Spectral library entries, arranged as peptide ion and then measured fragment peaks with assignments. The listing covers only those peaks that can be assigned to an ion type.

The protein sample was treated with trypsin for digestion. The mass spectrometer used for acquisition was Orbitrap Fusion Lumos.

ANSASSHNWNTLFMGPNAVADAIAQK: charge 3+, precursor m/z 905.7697
110.071=383 [imm H]
120.081=412 [imm F]
129.102=113 [y1-H2O]
130.086=123 [y1-NH3]
147.113=211 [y1]
186.087=167 [b2]
212.102=276 [internal-PN]
216.098=124 [internal-NT]
225.098=283 [internal-SH]
258.144=214 [y2-NH3]
275.171=120 [y2]
283.139=253 [internal-PNA]
340.161=224 [internal-GPNA]
346.208=594 [y3]
371.191=108 [internal-ADAI]
382.208=110 [internal-PNAV]
459.294=197 [y4]
530.327=478 [y5]
576.743=407 [b11-H2O^2]
633.780=104 [b12-NH3^2]
645.356=396 [y6]
655.282=143 [b7]
716.392=999 [y7]
769.315=404 [b8]
815.463=543 [y8]
886.494=428 [y9]
955.402=360 [b9]
1069.442=205 [b10]
1097.592=207 [y11]
1152.475=444 [b11-H2O]
1154.620=720 [y12]
1170.489=721 [b11]
1283.577=347 [b12]
1285.649=212 [y13]
1430.645=259 [b13]
1561.687=132 [b14]
Confidence in the match: confident

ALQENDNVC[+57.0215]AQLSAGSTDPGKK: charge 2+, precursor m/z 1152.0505
101.070=77 [imm Q]
129.102=102 [y1-H2O]
147.112=35 [y1]
157.133=70 [a2]
185.128=53 [b2]
186.123=47 [internal-GK]
258.108=46 [internal-QE]
275.205=44 [y2]
283.175=202 [internal-PGK]
313.187=57 [b3]
360.134=50 [internal-C[+57.0215]AQ]
411.269=33 [y4-H2O]
429.282=999 [y4]
443.186=35 [internal-NDNV]
671.307=42 [b6]
768.322=34 [b7-NH3]
789.406=133 [y8]
808.390=216 [y16-NH3^2]
860.438=157 [y9]
867.393=78 [b8-NH3]
884.419=48 [b8]
947.474=220 [y10]
1060.559=123 [y11]
1259.667=96 [y13]
1419.694=174 [y14]
Confidence in the match: confident

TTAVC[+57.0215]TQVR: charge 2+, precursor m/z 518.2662
133.043=23 [imm C(cam)]
143.118=99 [internal-AV-CO]
145.097=54 [internal-TA-CO]
171.112=39 [internal-AV]
173.092=55 [internal-TA]
175.106=231 [a2]
185.092=299 [b2-H2O]
203.102=178 [b2]
212.103=61 [internal-TQ-H2O]
230.114=11 [internal-TQ]
256.129=358 [b3-H2O]
260.104=19 [internal-VC[+57.0215]]
274.140=85 [b3]
274.187=32 [y2]
311.171=12 [internal-TQV-H2O]
329.180=11 [internal-TQV]
331.144=12 [internal-AVC[+57.0215]]
345.214=29 [a4]
373.205=24 [b4]
381.700=29 [y6^2]
385.219=10 [y3-NH3]
390.143=14 [internal-C[+57.0215]TQ]
402.245=48 [y3]
432.191=12 [internal-TAVC[+57.0215]]
503.293=208 [y4]
645.315=14 [y5-H2O]
646.298=29 [y5-NH3]
663.323=999 [y5]
762.391=590 [y6]
816.409=12 [y7-NH3]
833.428=992 [y7]
916.468=19 [y8-H2O]
Confidence in the match: confident

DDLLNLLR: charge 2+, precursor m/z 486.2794
158.092=27 [y1-NH3]
175.119=209 [y1]
199.179=93 [internal-LL-CO]
200.138=19 [internal-LN-CO]
201.122=37 [internal-DL-CO]
203.066=151 [a2]
227.175=38 [internal-LL]
228.133=79 [internal-LN]
229.118=14 [internal-DL]
231.061=272 [b2]
271.175=46 [y2-NH3]
288.202=124 [y2]
316.149=52 [a3]
341.217=76 [internal-LLN]
344.146=182 [b3]
384.258=18 [y3-NH3]
401.287=133 [y3]
454.304=23 [internal-LLNL]
457.228=18 [b4]
498.305=87 [y4-NH3]
515.329=977 [y4]
611.387=40 [y5-NH3]
628.412=999 [y5]
741.496=346 [y6]
Confidence in the match: confident

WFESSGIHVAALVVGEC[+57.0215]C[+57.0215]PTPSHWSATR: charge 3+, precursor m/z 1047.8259
110.071=92 [imm H]
133.043=104 [imm C(cam)]
159.091=175 [imm W]
171.113=45 [internal-GI]
175.119=77 [y1]
199.108=34 [internal-PT]
242.149=38 [internal-VAA]
258.089=43 [internal-C[+57.0215]P]
306.157=149 [a2]
321.070=42 [internal-C[+57.0215]C[+57.0215]]
334.154=78 [b2]
379.192=77 [y6^2]
434.234=188 [y4]
446.172=46 [internal-VGEC[+57.0215]]
463.195=60 [b3]
471.232=121 [y8^2]
570.287=60 [y10^2]
593.285=76 [b11^2]
620.313=215 [y5]
641.793=59 [y11-NH3^2]
650.305=57 [y11^2]
941.459=683 [y8]
944.423=102 [b8]
1015.496=46 [a9]
1042.515=115 [y9]
1043.500=130 [b9]
1114.541=143 [b10]
1121.556=51 [y10-H2O]
1122.536=52 [y10-NH3]
1139.554=999 [y10]
1185.546=64 [b11]
1282.572=46 [y11-NH3]
1298.651=182 [b12]
1299.598=299 [y11]
1397.724=168 [b13]
1645.684=101 [y14]
Confidence in the match: confident